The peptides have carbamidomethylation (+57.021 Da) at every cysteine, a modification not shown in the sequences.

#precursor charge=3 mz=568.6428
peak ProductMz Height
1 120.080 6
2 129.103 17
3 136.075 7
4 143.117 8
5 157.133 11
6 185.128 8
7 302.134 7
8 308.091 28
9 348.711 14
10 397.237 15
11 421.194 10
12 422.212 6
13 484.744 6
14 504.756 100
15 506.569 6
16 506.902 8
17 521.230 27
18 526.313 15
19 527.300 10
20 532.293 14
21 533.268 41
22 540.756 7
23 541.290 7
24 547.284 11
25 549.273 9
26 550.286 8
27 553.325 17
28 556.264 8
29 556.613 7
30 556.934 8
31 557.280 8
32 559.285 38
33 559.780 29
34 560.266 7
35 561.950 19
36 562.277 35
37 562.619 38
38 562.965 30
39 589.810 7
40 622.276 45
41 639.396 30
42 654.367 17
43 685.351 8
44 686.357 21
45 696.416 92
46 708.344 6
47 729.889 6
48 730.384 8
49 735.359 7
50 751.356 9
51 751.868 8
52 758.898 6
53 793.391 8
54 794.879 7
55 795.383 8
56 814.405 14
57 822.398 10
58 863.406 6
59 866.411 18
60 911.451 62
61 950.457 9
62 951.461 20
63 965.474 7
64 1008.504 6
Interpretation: ARQVALGPPCTGLHAR (prob. 0.99)
Elemental formula: C72H122N26O20S; Calculated mass: 1702.9049 Da; Mass error: +1.0 ppm; Cleavages seen: 8 of 15; Neutral mass: 1702.907 Da; Stretches of unproven order: A1-A5, G12-H14, A15-R16
Explained peaks:
y9 2+: 504.756
b7: 696.416
y8: 911.451
y10 2+: 533.268
precursor-NH3 3+: 562.965
b6: 639.396
y5: 553.325
y6: 654.367
b5: 526.313
b8 2+: 397.237
y7: 814.405
b7 2+: 348.711
internal AL-CO: 157.133
internal AL: 185.128
y14-NH3 2+: 730.384
y11 2+: 589.810
y9: 1008.504
b14 2+: 729.889
Likely interfering peptide: PKAPVVECSITGDSSR, charge 3, m/z 568.29; its peaks: y5 521.230, y6 622.276, y7 735.359, y8 822.398

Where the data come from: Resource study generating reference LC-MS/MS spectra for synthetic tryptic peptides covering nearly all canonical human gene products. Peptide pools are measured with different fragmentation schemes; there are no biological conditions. Sample conditions: run type: standard. Fragmentation technique: HCD. Material: synthetic peptides.